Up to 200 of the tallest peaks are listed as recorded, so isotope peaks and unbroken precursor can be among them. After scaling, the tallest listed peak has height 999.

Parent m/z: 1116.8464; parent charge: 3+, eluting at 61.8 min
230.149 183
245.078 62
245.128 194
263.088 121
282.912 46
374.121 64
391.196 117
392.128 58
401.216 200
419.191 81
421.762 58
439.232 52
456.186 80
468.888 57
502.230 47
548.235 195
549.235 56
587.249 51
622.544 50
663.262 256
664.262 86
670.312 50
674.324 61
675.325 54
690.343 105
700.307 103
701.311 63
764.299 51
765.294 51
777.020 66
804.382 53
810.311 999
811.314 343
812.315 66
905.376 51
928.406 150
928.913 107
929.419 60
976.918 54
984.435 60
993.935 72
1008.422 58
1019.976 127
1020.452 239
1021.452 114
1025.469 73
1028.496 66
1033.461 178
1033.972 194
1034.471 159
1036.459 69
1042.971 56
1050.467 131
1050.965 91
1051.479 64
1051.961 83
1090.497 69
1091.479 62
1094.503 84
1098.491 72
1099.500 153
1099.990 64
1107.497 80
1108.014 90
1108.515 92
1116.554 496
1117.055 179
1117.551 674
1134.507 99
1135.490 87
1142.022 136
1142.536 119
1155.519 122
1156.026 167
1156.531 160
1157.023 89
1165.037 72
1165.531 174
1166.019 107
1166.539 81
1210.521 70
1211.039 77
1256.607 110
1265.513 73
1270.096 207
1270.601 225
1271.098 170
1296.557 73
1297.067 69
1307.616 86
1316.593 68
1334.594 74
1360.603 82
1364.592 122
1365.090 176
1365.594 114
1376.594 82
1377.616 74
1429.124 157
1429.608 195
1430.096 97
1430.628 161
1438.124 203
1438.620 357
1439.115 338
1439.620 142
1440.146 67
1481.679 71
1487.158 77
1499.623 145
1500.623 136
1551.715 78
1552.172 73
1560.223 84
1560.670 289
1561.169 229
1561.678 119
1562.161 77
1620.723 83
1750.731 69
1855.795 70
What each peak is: 230.149 b2, 245.078 y2-H2O, 263.088 y2, 374.121 y3-H2O, 392.128 y3, 419.191 PTGY internal, 456.186 PWGD internal, 548.235 PTGYE internal, 549.235 PTGYE internal 13C, 663.262 PTGYED internal, 664.262 PTGYED internal 13C, 700.307 PFPWGD internal, 701.311 PFPWGD internal 13C, 810.311 y7, 811.314 y7 13C, 812.315 y7 13C2, 905.376 y8-H2O, 1020.452 y9, 1021.452 y9 13C, 1099.500 b19-NH3++, 1108.014 b19++, 1108.515 b19++ 13C, 1134.507 y10, 1165.037 b20++, 1165.531 b20++ 13C, 1210.521 y21++, 1265.513 y11, 1270.096 b22++, 1270.601 b22++ 13C, 1271.098 b22++ 13C2, 1296.557 y23++, 1297.067 y23++ 13C, 1429.124 y25-H2O++, 1429.608 y25-NH3++, 1438.124 y25++, 1438.620 y25++ 13C, 1439.115 y25++ 13C2, 1439.620 y25++ 13C3, 1499.623 y13, 1500.623 y13 13C, 1750.731 y15
Best match: TKPFPWGDGNHTLFHNPHMNPLPTGYEDE (confidence 90%)
PTMs: none; Elemental formula: C152H210N40O45S; Theoretical neutral mass: 3347.5094 Da; Precursor mass error: +2.4 ppm; Cleavages seen: 12 of 28; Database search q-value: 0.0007; Protein match: Cytochrome c oxidase subunit 6A1, mitochondrial (Cox6a1, P10818); Protein positions: 83-111; Taxon: Rattus norvegicus; Measured neutral mass: 3347.517 Da; Order not shown by the fragments: T1-K2, P3-F4, P5-W6, G7-D8, G9-F14, H15-N16, P17-H18, P21-L22, P23-Y26, D28-E29

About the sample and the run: Sample origin: Rattus norvegicus. Sample conditions: material: cardiac mitochondria; treatment: ex vivo ischemia-reperfusion; medium: hyperglycemic Krebs-Henseleit buffer. Enzyme used for proteolysis: trypsin. Instrument | Q Exactive HF.